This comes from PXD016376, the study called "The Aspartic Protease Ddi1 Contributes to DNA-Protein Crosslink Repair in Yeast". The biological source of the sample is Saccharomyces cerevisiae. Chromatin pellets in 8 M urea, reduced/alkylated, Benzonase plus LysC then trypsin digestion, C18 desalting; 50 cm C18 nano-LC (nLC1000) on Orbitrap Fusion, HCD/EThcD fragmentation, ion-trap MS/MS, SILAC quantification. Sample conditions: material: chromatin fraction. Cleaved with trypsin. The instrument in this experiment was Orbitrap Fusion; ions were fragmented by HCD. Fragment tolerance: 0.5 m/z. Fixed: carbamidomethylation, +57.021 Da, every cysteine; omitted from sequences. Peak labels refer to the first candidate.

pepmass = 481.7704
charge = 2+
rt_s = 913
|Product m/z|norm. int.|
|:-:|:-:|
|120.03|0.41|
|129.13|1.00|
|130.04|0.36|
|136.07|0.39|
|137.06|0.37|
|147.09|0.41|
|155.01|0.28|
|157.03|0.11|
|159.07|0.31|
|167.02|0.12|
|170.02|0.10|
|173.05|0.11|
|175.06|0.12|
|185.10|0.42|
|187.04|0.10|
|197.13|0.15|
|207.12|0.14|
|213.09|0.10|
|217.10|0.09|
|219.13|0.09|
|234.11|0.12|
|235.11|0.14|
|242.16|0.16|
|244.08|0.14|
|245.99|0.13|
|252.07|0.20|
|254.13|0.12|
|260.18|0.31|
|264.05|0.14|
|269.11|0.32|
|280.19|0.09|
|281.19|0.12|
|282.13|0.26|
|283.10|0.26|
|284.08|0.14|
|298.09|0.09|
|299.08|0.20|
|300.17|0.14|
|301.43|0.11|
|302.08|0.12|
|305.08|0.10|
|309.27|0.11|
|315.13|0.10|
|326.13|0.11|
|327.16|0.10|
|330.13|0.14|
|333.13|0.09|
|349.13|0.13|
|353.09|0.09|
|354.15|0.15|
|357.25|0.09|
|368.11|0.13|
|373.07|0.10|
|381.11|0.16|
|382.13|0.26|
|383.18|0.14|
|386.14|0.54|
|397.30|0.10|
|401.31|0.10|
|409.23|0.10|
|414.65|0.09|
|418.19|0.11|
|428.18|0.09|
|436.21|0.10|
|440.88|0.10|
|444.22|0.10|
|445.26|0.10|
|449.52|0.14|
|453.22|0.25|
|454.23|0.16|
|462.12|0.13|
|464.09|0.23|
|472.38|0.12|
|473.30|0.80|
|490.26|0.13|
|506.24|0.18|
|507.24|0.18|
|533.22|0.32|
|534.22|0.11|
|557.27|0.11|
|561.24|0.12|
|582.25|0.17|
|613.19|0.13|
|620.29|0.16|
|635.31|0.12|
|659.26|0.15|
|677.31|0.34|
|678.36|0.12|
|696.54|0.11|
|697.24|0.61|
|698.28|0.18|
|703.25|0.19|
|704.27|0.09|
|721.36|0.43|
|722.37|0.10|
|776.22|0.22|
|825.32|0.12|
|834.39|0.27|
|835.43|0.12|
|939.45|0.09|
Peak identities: {"147.09": "y1", "260.18": "y2", "490.26": "y4", "561.24": "y5", "721.36": "y6", "834.39": "y7", "242.16": "b2", "129.13": "y1-H2O", "557.27": "b5-NH3", "722.37": "y6 iso1", "835.43": "y7 iso1"}
Proposed peptide: KLCATELK (confident)
Mods: only the fixed ones
Calculated monoisotopic mass: 961.5267 Da
Mass error: -0.4 ppm
Cleavages seen: 6 of 7
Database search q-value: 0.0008
Protein: Glutamine--fructose-6-phosphate aminotransferase [isomerizing] (GFA1, P14742)
Residues: 560-567
Species: Saccharomyces cerevisiae
Precursor neutral mass: 961.526 Da
Order taken from the database: T5-E6